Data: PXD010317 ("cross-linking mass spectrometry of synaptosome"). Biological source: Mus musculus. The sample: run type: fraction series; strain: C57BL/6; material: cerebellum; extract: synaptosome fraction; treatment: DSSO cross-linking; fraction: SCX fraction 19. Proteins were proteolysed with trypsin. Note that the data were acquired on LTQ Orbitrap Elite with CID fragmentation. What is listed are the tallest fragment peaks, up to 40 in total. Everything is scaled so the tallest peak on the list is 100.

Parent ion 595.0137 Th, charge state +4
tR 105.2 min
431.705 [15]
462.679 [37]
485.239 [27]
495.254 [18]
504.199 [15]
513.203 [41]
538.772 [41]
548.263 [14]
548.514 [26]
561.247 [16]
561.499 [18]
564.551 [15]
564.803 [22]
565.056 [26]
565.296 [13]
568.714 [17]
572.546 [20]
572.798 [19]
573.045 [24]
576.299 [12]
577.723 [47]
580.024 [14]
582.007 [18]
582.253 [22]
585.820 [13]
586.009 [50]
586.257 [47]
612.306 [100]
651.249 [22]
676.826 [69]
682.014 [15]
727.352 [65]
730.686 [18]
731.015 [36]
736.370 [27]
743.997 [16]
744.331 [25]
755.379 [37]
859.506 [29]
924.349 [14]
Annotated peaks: [(462.679, "b8(2+)"), (485.239, "y12(3+)"), (495.254, "y8(2+)"), (504.199, "b9-18(2+)"), (513.203, "b9(2+)"), (538.772, "y9(2+)"), (568.714, "b10-18(2+)"), (577.723, "b10(2+)"), (612.306, "y10(2+)"), (676.826, "y11(2+)"), (727.352, "y12(2+)"), (924.349, "b8")]
Hits:
  GHSPEDDWTEFSSEEIREAR | 90%
Modifications: none
Formula: C100H145N29O39
Theoretical neutral mass: 2376.0254 Da
Taxon: Mus musculus
Observed mass: 2376.026 Da
Order not fixed by the main ion series: G1-W8, S13-R20